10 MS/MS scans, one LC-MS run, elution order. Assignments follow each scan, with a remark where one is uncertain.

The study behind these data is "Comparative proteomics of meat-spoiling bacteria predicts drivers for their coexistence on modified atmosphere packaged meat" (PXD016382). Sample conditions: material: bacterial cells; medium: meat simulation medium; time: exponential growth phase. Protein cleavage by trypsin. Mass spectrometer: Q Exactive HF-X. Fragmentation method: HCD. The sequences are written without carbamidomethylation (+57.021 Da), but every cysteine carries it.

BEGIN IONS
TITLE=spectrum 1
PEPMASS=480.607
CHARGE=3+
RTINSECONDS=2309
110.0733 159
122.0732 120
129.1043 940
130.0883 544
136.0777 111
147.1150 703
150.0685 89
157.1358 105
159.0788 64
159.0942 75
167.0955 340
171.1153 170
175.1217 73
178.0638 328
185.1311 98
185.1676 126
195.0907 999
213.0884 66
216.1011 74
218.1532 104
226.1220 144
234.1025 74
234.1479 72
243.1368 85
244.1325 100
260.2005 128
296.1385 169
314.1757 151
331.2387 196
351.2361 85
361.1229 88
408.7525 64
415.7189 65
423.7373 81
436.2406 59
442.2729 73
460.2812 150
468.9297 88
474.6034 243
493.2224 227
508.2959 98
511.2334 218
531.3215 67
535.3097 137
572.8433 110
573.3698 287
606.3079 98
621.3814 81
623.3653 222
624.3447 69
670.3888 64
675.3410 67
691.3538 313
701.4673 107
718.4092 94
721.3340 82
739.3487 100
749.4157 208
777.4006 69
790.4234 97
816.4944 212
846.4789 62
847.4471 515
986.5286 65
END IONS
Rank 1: GHTGGTIDKLEAIK (confidence 99%)
Modifications: none | Molecular formula: C62H106N18O21 | Peptide ends: one end was not made by the enzyme | Residues the ladder does not order: G1-H2, G4-T6
Assigned peaks:
| m/z | ion |
|---|---|
| 147.1150 | y1 |
| 260.2005 | y2 |
| 331.2387 | y3 |
| 460.2812 | y4 |
| 573.3698 | y5 |
| 701.4673 | y6 |
| 351.2361 | y6^2+ |
| 816.4944 | y7 |
| 408.7525 | y7^2+ |
| 572.8433 | y11^2+ |
| 623.3653 | y12^2+ |
| 195.0907 | b2 |
| 296.1385 | b3 |
| 511.2334 | b6 |
| 739.3487 | b8 |
| 129.1043 | y1-18 |
| 130.0883 | y1-17 |
| 442.2729 | y4-18 |
| 493.2224 | b6-18 |
| 606.3079 | b7-18 |
| 721.3340 | b8-18 |
| 167.0955 | a2 |
| 474.6034 | parent-18^3+ |
| 157.1358 | internal-AI-28 |
| 159.0788 | internal-TG |
| 185.1311 | internal-AI |
| 216.1011 | internal-TGG |
| 243.1368 | internal-LE |
| 244.1325 | internal-DK |
| 314.1757 | internal-LEA |
| 110.0733 | Imm-H |

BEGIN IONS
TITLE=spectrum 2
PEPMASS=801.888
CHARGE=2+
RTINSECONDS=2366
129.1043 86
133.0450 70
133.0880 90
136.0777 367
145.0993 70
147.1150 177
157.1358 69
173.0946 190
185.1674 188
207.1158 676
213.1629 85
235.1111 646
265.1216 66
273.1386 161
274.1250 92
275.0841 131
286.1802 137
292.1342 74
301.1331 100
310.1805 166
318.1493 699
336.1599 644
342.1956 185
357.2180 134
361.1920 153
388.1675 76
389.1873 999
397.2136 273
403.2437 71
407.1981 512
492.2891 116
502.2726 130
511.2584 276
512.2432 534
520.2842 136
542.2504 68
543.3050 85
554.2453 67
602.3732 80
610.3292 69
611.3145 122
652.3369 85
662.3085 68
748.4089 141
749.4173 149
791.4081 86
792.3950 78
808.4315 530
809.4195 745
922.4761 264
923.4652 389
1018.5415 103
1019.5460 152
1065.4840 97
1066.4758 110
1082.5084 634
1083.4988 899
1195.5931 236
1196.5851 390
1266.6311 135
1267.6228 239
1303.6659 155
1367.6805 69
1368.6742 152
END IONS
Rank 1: AYTAICNPTVN(deam)SYK (confidence 90%) / AYTAICN(deam)PTVNSYK (confidence 5%)
Modifications: deamidation on N11 | Molecular formula: C70H107N17O24S | Residues the ladder does not order: A1-Y2, P8-T9
Assigned peaks for the leading candidate:
| m/z | ion |
|---|---|
| 147.1150 | y1 |
| 310.1805 | y2 |
| 397.2136 | y3 |
| 512.2432 | y4 |
| 611.3145 | y5 |
| 809.4195 | y7 |
| 923.4652 | y8 |
| 1083.4988 | y9 |
| 542.2504 | y9^2+ |
| 1196.5851 | y10 |
| 1267.6228 | y11 |
| 1368.6742 | y12 |
| 235.1111 | b2 |
| 336.1599 | b3 |
| 407.1981 | b4 |
| 520.2842 | b5 |
| 129.1043 | y1-18 |
| 791.4081 | y7-18 |
| 792.3950 | y7-17 |
| 1065.4840 | y9-18 |
| 1066.4758 | y9-17 |
| 318.1493 | b3-18 |
| 389.1873 | b4-18 |
| 502.2726 | b5-18 |
| 662.3085 | b6-18 |
| 207.1158 | a2 |
| 492.2891 | a5 |
| 145.0993 | internal-TA-28 |
| 173.0946 | internal-TA |
| 265.1216 | internal-YT |
| 274.1250 | internal-IC |
| 275.0841 | internal-CN |
| 286.1802 | internal-TAI |
| 388.1675 | internal-ICN |
| 133.0450 | Imm-C(cam) |
| 136.0777 | Imm-Y |

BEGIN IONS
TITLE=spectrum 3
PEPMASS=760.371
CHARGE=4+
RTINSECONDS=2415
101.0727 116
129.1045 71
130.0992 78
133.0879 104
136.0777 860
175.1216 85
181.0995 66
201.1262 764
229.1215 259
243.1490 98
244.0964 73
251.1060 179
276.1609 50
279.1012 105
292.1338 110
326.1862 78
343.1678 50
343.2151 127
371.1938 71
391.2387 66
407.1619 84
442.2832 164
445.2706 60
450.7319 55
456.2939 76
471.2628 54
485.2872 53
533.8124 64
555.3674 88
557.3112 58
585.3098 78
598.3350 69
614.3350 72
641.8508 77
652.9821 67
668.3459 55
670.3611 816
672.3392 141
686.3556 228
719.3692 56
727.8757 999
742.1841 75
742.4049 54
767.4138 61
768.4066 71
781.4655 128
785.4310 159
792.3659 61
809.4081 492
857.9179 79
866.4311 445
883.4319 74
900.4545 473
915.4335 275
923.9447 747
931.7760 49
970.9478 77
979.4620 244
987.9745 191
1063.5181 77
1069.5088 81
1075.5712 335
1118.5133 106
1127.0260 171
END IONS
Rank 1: DINKNTVDYQDNYDGSEREPEVLPAR via the M+1 peak (confidence 99%)
Modifications: none | Molecular formula: C128H197N37O49 | Residues the ladder does not order: D1-I2, R18-E19, P20-E21, P24-A25
Assigned peaks:
| m/z | ion |
|---|---|
| 175.1216 | y1 |
| 343.2151 | y3 |
| 456.2939 | y4 |
| 555.3674 | y5 |
| 781.4655 | y7 |
| 391.2387 | y7^2+ |
| 533.8124 | y9^2+ |
| 598.3350 | y10^2+ |
| 641.8508 | y11^2+ |
| 670.3611 | y12^2+ |
| 727.8757 | y13^2+ |
| 809.4081 | y14^2+ |
| 866.4311 | y15^2+ |
| 923.9447 | y16^2+ |
| 987.9745 | y17^2+ |
| 1069.5088 | y18^2+ |
| 1127.0260 | y19^2+ |
| 229.1215 | b2 |
| 343.1678 | b3 |
| 471.2628 | b4 |
| 585.3098 | b5 |
| 686.3556 | b6 |
| 785.4310 | b7 |
| 900.4545 | b8 |
| 450.7319 | b8^2+ |
| 1063.5181 | b9 |
| 792.3659 | b13^2+ |
| 326.1862 | y3-17 |
| 719.3692 | y13-17^2+ |
| 857.9179 | y15-17^2+ |
| 915.4335 | y16-17^2+ |
| 979.4620 | y17-17^2+ |
| 1118.5133 | y19-17^2+ |
| 668.3459 | b6-18 |
| 767.4138 | b7-18 |
| 768.4066 | b7-17 |
| 883.4319 | b8-17 |
| 201.1262 | a2 |
| 557.3112 | a5 |
| 243.1490 | internal-NK |
| 244.0964 | internal-QD |
| 251.1060 | internal-DY-28 |
| 279.1012 | internal-DY |
| 292.1338 | internal-YQ |
| 407.1619 | internal-DYQ |
| 101.0727 | Imm-Q |
| 136.0777 | Imm-Y |

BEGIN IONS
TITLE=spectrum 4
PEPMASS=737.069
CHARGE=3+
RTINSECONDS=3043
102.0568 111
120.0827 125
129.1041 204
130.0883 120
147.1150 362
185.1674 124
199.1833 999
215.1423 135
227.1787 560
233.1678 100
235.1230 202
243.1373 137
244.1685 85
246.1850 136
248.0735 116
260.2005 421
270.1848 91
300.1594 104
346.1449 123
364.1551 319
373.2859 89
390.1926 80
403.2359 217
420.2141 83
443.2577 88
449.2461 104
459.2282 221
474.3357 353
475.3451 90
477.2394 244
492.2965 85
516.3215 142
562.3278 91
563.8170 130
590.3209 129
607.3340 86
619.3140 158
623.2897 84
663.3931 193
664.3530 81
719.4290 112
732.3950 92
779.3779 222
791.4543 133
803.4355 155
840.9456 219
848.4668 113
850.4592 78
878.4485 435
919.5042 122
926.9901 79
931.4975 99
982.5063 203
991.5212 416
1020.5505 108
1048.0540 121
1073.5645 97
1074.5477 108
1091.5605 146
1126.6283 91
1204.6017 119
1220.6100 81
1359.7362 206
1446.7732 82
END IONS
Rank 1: ILETAPHSPELTAENLTMIK via the M+1 peak (confidence 99%)
Modifications: none | Molecular formula: C97H162N24O32S | Residues the ladder does not order: T4-A5, P6-H7, P9-L11, N15-L16, T17-M18
Assigned peaks:
| m/z | ion |
|---|---|
| 147.1150 | y1 |
| 260.2005 | y2 |
| 492.2965 | y4 |
| 719.4290 | y6 |
| 848.4668 | y7 |
| 919.5042 | y8 |
| 1020.5505 | y9 |
| 1359.7362 | y12 |
| 1446.7732 | y13 |
| 840.9456 | y15^2+ |
| 926.9901 | y17^2+ |
| 991.5212 | y18^2+ |
| 1048.0540 | y19^2+ |
| 227.1787 | b2 |
| 129.1041 | y1-18 |
| 130.0883 | y1-17 |
| 982.5063 | y18-18^2+ |
| 199.1833 | a2 |
| 102.0568 | Imm-E |

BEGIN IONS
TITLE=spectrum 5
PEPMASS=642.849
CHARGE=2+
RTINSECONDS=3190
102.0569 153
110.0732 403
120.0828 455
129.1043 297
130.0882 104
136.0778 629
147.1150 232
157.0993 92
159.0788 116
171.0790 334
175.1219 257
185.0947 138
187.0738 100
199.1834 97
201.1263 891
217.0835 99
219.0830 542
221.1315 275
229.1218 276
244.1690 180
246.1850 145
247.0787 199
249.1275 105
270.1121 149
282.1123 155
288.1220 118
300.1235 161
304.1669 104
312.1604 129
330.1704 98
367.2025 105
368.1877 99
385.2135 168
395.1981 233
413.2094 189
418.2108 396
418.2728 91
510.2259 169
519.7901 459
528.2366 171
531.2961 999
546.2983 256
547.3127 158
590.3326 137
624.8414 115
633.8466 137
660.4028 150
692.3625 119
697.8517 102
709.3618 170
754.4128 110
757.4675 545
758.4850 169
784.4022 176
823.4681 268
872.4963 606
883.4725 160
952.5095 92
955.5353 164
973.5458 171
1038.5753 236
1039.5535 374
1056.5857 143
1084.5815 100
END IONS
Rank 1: DLTT(-h2o)DLIINER (confidence 80%) / DLT(-h2o)TDLIINER (confidence 5%)
Assigned peaks for the leading candidate:
| m/z | ion |
|---|---|
| 175.1219 | y1 |
| 304.1669 | y2 |
| 418.2108 | y3 |
| 531.2961 | y4 |
| 757.4675 | y6 |
| 872.4963 | y7 |
| 955.5353 | y8 |
| 1056.5857 | y9 |
| 229.1218 | b2 |
| 330.1704 | b3 |
| 413.2094 | b4 |
| 528.2366 | b5 |
| 754.4128 | b7 |
| 1038.5753 | y9-18 |
| 1039.5535 | y9-17 |
| 519.7901 | y9-18^2+ |
| 312.1604 | b3-18 |
| 395.1981 | b4-18 |
| 510.2259 | b5-18 |
| 201.1263 | a2 |
| 385.2135 | a4 |
| 633.8466 | parent-18^2+ |
| 157.0993 | internal-TT(-h2o)-28 |
| 185.0947 | internal-TT(-h2o) |
| 282.1123 | internal-TT(-h2o)D-18 |
| 300.1235 | internal-TT(-h2o)D |
| 102.0569 | Imm-E |

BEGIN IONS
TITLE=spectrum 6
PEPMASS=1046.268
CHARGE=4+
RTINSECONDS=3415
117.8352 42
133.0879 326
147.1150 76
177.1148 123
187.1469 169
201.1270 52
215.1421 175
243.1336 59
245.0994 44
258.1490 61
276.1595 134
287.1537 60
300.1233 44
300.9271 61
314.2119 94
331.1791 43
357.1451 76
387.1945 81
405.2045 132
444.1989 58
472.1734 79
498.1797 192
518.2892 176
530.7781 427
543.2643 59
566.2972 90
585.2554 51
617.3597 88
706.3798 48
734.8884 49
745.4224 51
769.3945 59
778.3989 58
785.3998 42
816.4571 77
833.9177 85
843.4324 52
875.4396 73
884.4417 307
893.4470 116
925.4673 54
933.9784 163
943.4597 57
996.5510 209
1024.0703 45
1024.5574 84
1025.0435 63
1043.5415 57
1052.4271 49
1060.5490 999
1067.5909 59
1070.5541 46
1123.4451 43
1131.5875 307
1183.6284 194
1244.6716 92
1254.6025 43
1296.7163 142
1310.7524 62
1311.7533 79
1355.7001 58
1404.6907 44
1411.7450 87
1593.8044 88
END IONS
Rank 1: TIVYNVNHEILDGSETVISGASCTTNCLAPM(ox)AQVLEEK via the M+2 peak (confidence 85%) / TIVYNVNHEILDGSETVISGASCTTN(deam)CLAPM(ox)AQVLEEK via the M+1 peak (confidence 15%)
Modifications: oxidation on M31 | Molecular formula: C176H287N47O64S3 | Residues the ladder does not order: T1-I2, Y4-I10, E15-T16, V17-C27, P30-M31
Assigned peaks for the leading candidate:
| m/z | ion |
|---|---|
| 147.1150 | y1 |
| 276.1595 | y2 |
| 405.2045 | y3 |
| 518.2892 | y4 |
| 617.3597 | y5 |
| 745.4224 | y6 |
| 816.4571 | y7 |
| 1060.5490 | y9 |
| 530.7781 | y9^2+ |
| 1131.5875 | y10 |
| 566.2972 | y10^2+ |
| 1244.6716 | y11 |
| 215.1421 | b2 |
| 314.2119 | b3 |
| 1183.6284 | b10 |
| 1296.7163 | b11 |
| 1411.7450 | b12 |
| 706.3798 | b12^2+ |
| 734.8884 | b13^2+ |
| 778.3989 | b14^2+ |
| 893.4470 | b16^2+ |
| 258.1490 | y2-18 |
| 387.1945 | y3-18 |
| 996.5510 | y9-64 |
| 1067.5909 | y10-64 |
| 769.3945 | b14-18^2+ |
| 833.9177 | b15-18^2+ |
| 884.4417 | b16-18^2+ |
| 933.9784 | b17-18^2+ |
| 187.1469 | a2 |
| 201.1270 | internal-TV |
| 245.0994 | internal-PM(ox) |
| 444.1989 | internal-PM(ox)AQ |
| 543.2643 | internal-PM(ox)AQV |

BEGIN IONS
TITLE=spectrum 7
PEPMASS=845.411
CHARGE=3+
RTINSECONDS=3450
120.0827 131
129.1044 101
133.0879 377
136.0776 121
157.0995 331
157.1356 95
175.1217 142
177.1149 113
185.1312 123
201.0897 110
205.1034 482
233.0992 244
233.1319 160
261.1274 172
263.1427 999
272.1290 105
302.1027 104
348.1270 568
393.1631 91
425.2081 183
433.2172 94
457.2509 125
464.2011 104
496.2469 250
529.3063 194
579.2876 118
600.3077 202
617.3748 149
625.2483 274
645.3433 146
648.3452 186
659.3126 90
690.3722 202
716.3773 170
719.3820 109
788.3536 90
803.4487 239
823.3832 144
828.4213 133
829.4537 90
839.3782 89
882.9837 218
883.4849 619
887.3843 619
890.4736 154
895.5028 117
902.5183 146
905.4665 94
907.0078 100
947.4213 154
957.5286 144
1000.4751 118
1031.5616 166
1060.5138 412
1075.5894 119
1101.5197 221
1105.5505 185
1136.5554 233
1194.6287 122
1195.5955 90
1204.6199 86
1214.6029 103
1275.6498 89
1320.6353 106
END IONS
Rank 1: TMDIGGDKELPYLTLPHEM(ox)NPF (confidence 85%) / something else (confidence 15%)
Modifications: oxidation on M19 | Molecular formula: C113H172N26O36S2 | Peptide ends: one end was not made by the enzyme | Residues the ladder does not order: T1-M2, I4-E9, P16-N20, P21-F22
Assigned peaks:
| m/z | ion |
|---|---|
| 263.1427 | y2 |
| 887.3843 | y7 |
| 1000.4751 | y8 |
| 1101.5197 | y9 |
| 1214.6029 | y10 |
| 233.0992 | b2 |
| 348.1270 | b3 |
| 947.4213 | b9 |
| 1060.5138 | b10 |
| 579.2876 | b11^2+ |
| 1320.6353 | b12 |
| 1136.5554 | b20^2+ |
| 823.3832 | y7-64 |
| 205.1034 | a2 |
| 625.2483 | internal-PHEM(ox)N |
| 120.0827 | Imm-F |
| 136.0776 | Imm-Y |

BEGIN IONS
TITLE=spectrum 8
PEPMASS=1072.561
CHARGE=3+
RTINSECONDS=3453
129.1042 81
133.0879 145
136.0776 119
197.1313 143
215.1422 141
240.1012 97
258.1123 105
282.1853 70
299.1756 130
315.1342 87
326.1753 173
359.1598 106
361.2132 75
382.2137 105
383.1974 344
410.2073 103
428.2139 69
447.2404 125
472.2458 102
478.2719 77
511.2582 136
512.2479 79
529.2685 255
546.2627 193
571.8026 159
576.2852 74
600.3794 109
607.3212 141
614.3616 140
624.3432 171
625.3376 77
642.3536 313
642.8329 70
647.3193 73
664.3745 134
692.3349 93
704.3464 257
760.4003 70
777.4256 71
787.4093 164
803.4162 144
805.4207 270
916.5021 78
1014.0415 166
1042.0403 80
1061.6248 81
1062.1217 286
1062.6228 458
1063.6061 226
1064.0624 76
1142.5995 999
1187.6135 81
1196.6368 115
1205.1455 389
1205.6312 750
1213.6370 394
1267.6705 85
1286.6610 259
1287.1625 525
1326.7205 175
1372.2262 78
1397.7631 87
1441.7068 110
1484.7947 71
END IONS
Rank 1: LTEQGIYPAVDPLASSSSALAPEIVGAEHYK via the M+2 peak (confidence 99%)
Modifications: none | Molecular formula: C144H225N35O48 | Residues the ladder does not order: L1-T2, E3-Q4, P8-D11, P12-S17, P22-E23, H29-K31
Assigned peaks:
| m/z | ion |
|---|---|
| 447.2404 | y3 |
| 576.2852 | y4 |
| 647.3193 | y5 |
| 704.3464 | y6 |
| 803.4162 | y7 |
| 916.5021 | y8 |
| 1142.5995 | y10 |
| 571.8026 | y10^2+ |
| 1213.6370 | y11 |
| 607.3212 | y11^2+ |
| 1326.7205 | y12 |
| 1397.7631 | y13 |
| 1484.7947 | y14 |
| 1014.0415 | y20^2+ |
| 1286.6610 | y25^2+ |
| 215.1422 | b2 |
| 472.2458 | b4 |
| 529.2685 | b5 |
| 642.3536 | b6 |
| 805.4207 | b7 |
| 1187.6135 | b11 |
| 129.1042 | y1-18 |
| 197.1313 | b2-18 |
| 326.1753 | b3-18 |
| 511.2582 | b5-18 |
| 624.3432 | b6-18 |
| 787.4093 | b7-18 |
| 614.3616 | a6 |
| 777.4256 | a7 |
| 240.1012 | internal-EQ-18 |
| 258.1123 | internal-EQ |
| 282.1853 | internal-PLA |
| 299.1756 | internal-QGI |
| 315.1342 | internal-EQG |
| 359.1598 | internal-TEQ |
| 383.1974 | internal-PAVD |
| 136.0776 | Imm-Y |
| 1287.1625 | y25^2+ 13C |

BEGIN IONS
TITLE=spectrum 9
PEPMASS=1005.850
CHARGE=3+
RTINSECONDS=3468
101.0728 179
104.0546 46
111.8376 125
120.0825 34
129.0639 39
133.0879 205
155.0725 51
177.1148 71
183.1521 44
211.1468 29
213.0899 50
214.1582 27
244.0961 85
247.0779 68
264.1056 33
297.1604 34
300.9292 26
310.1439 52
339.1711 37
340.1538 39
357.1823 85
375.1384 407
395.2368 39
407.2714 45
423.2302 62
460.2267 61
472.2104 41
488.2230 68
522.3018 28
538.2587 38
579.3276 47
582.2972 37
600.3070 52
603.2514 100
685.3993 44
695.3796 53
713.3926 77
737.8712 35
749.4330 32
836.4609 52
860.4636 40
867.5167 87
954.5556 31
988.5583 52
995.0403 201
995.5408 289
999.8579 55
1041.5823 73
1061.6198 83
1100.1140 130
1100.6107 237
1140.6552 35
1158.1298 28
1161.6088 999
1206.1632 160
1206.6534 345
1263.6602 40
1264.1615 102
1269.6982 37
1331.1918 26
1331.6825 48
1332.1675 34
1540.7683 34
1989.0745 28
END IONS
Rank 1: MDQIDPDPIPQAYFLEVSSPGAERPLK via the M+2 peak (confidence 85%) / something else (confidence 15%)
Modifications: none | Molecular formula: C135H209N33O43S | Residues the ladder does not order: M1-D2, P6-D7, P8-I9, P10-L15, P20-K27
Assigned peaks:
| m/z | ion |
|---|---|
| 867.5167 | y8 |
| 954.5556 | y9 |
| 1041.5823 | y10 |
| 1140.6552 | y11 |
| 1269.6982 | y12 |
| 1989.0745 | y18 |
| 995.0403 | y18^2+ |
| 1100.1140 | y20^2+ |
| 1263.6602 | y23^2+ |
| 247.0779 | b2 |
| 375.1384 | b3 |
| 488.2230 | b4 |
| 603.2514 | b5 |
| 460.2267 | a4 |
| 297.1604 | internal-PQA |
| 310.1439 | internal-PDP |
| 357.1823 | internal-DQI |
| 423.2302 | internal-PDPI |
| 472.2104 | internal-DQID |
| 101.0728 | Imm-Q |
| 104.0546 | Imm-M |
| 120.0825 | Imm-F |
| 995.5408 | y18^2+ 13C |
| 1100.6107 | y20^2+ 13C |
| 1264.1615 | y23^2+ 13C |

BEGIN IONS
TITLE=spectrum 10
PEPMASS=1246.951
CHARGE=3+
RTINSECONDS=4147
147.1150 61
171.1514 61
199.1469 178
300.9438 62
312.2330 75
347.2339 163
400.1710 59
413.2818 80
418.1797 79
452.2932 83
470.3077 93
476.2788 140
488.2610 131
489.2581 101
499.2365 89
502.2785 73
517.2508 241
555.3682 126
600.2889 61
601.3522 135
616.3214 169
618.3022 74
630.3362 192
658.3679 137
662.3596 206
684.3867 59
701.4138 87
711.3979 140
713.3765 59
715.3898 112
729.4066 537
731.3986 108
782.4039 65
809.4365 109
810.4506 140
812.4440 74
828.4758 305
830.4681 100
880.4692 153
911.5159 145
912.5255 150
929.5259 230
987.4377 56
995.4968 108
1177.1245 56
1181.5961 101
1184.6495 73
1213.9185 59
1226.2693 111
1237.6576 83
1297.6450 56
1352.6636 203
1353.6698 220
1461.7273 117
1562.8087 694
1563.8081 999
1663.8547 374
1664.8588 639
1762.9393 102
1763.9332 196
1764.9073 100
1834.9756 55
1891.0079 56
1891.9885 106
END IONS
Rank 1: AAEESEEQIAEALSGADMIFVTAGMGGGTGTGAAPIVAR via the M+3 peak (confidence 35%) / something else (confidence 65%)
Assigned peaks:
| m/z | ion |
|---|---|
| 555.3682 | y5 |
| 912.5255 | y10 |
| 1184.6495 | y14 |
| 987.4377 | b9 |
| 1297.6450 | y15-18 |
| 713.3765 | y17-18^2+ |